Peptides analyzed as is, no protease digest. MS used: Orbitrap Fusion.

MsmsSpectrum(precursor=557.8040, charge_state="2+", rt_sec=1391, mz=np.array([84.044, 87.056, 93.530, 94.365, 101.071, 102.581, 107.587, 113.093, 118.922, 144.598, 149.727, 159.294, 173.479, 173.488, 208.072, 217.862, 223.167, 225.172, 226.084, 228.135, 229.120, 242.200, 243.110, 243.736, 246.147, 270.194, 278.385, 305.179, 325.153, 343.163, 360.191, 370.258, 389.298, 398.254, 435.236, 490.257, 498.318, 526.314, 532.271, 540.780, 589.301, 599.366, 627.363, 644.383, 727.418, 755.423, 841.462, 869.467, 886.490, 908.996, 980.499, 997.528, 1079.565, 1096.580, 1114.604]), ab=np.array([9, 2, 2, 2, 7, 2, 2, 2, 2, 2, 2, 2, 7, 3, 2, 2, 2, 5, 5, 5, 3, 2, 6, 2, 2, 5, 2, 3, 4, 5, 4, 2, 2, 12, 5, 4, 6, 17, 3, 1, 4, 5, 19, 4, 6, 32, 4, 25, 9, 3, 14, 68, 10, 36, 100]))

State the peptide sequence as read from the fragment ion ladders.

Precursor (2+) at m/z 557.8040: neutral mass 1113.593 Da.

y series (read from the C-terminus; start 19.018, water plus a proton):
y2 246.147: +227.129 = a gap, perhaps A + R, or L/I + N, or Q + V
y3 360.191: +114.044 = N
y5 589.301: +229.110 = a gap, perhaps Q + T
What is left from the last y ion to MH+: 525.30 = a gap, left open

The b ions, taken from the N-terminus, build up from a proton (1.007):
b2 270.194: +269.187 = a gap, perhaps L/I + R
b3 398.254: +128.060 = Q
b4 526.314: +128.060 = Q
b5 627.363: +101.049 = T
b6 755.423: +128.060 = Q
b7 869.467: +114.044 = N
b8 997.528: +128.061 = Q
The last b ion falls 99.06 short of MH+ minus water, which corresponds to V

Result: [269.187 Da]QQTQNQV, incomplete where a mass is shown.

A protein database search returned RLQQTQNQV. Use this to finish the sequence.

- RL: calculated 269.185, observed 269.187
Its calculated mass is 1113.589 Da, and the precursor gives 1113.593.

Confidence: 99%
Peak identities:
84.044  Q-NH3 immonium
87.056  N immonium
101.071  Q immonium
228.135  y2-H2O
229.120  y2-NH3
242.200  a2
243.110  int. QN
246.147  y2
270.194  b2
305.179  b5-H2O²⁺
343.163  y3-NH3
360.191  y3
370.258  a3
398.254  b3
435.236  b7²⁺
490.257  b8-H2O²⁺
498.318  a4
526.314  b4
589.301  y5
599.366  a5
627.363  b5
755.423  b6
869.467  b7
980.499  b8-NH3
997.528  b8
1114.604  precursor